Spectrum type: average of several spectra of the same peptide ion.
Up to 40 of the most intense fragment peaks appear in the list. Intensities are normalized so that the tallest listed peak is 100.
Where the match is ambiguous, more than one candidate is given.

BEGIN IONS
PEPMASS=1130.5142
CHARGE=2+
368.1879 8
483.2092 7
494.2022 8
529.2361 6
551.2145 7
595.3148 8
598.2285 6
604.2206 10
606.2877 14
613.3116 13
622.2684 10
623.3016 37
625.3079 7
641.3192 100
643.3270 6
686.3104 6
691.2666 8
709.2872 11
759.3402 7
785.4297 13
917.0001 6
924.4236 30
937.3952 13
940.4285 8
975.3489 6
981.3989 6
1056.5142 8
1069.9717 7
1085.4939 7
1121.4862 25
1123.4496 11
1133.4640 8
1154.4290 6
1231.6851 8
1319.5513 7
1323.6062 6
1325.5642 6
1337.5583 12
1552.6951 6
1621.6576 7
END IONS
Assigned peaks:
641.3192	b7
623.3016	b7-H2O
924.4236	b10
1121.4862	precursor-H2O^2
613.3116	a7
937.3952	y9
709.2872	y7
622.2684	y6
691.2666	y7-H2O
1319.5513	y13-NH3
551.2145	y5
1621.6576	b17-NH3
1323.6062	b14
First choice: QGPSASIPDAPSSQEVSATSQES
Conf.: good
PTMs: none; Backbone bonds with an ion: 6 of 22; Order not shown by the fragments: Q1-I7, P8-A10, P11-Q14, E15-V16, T19-S23

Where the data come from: Organism(s): Zea mays. How were the ions fragmented? By CID.